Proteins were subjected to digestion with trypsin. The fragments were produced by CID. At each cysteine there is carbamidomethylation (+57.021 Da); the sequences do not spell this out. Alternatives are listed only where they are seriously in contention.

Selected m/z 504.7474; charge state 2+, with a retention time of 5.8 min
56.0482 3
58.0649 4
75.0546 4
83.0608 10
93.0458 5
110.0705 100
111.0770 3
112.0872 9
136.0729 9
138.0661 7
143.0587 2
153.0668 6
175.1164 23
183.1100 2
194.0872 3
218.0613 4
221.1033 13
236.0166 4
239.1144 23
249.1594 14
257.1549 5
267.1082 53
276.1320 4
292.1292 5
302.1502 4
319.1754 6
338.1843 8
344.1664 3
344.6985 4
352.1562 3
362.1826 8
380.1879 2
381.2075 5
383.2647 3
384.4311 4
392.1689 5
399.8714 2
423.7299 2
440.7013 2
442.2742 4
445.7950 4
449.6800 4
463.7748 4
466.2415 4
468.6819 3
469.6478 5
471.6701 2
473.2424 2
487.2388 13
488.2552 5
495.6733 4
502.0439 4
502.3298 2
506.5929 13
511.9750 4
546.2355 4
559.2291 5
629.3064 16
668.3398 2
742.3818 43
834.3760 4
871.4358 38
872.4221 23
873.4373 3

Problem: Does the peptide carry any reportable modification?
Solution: No, there is none to report.

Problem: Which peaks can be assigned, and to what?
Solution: 175.12 (y1) | 338.18 (y2) | 466.24 (y3) | 629.31 (y4) | 742.38 (y5) | 871.44 (y6) | 267.11 (b2) | 380.19 (b3) | 834.38 (b6) | 362.18 (b3-18) | 239.11 (a2) | 292.13 (int. YQ) | 110.07 (Imm-H) | 112.09 (Imm-R-17) | 136.07 (Imm-Y)

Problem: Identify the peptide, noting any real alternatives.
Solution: {"HEIYQYR": 0.99}

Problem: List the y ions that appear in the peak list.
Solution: y1, y2, y3, y4, y5 and y6.

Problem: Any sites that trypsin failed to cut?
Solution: None were missed.

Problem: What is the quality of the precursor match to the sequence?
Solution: Calculated m/z: 504.7485; error: -2.2 ppm.